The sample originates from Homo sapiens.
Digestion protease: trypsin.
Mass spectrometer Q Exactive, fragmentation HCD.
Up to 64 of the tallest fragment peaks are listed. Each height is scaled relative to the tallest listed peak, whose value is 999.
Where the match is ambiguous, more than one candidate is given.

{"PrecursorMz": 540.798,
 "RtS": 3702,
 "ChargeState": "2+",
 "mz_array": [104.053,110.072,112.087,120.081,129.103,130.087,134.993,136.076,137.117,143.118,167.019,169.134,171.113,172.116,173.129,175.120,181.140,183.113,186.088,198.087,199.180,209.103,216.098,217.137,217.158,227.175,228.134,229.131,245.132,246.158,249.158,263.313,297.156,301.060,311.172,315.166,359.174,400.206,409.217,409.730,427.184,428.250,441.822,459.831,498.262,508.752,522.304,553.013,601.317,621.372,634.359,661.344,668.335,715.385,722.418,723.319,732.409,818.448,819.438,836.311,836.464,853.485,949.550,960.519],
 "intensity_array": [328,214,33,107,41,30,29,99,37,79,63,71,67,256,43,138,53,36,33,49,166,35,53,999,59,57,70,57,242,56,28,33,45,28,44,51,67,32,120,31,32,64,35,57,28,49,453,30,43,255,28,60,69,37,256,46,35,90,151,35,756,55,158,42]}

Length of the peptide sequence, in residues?
9 amino acid residues.

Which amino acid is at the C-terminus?
It is arginine (R).

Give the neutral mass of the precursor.
1079.581 Da. Working: subtract the proton mass 1.00728 from the m/z, then multiply by 2.

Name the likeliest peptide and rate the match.
MLNTVLYAR, probability 99%

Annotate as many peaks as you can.
y1: 175.120
y2: 246.158
y3: 409.217
y4: 522.304
y5: 621.372
y6: 722.418
y7: 836.464
y8: 949.550
b2: 245.132
b3: 359.174
y2-NH3: 229.131
y7-H2O: 818.448
y7-NH3: 819.438
y7-H2O++: 409.730
a2: 217.137
internal-NT-H2O: 198.087
internal-NT: 216.098
internal-LN: 228.134
internal-NTV-H2O: 297.156
internal-NTV: 315.166
internal-LNTV: 428.250
immonium M: 104.053
immonium R-NH3: 112.087
immonium Y: 136.076

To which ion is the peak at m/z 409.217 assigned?
That's y3 at m/z 409.217, in other words the last 3 residues (YAR), charge 1+.

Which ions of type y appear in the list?
y1, y2, y3, y4, y5, y6, y7 and y8.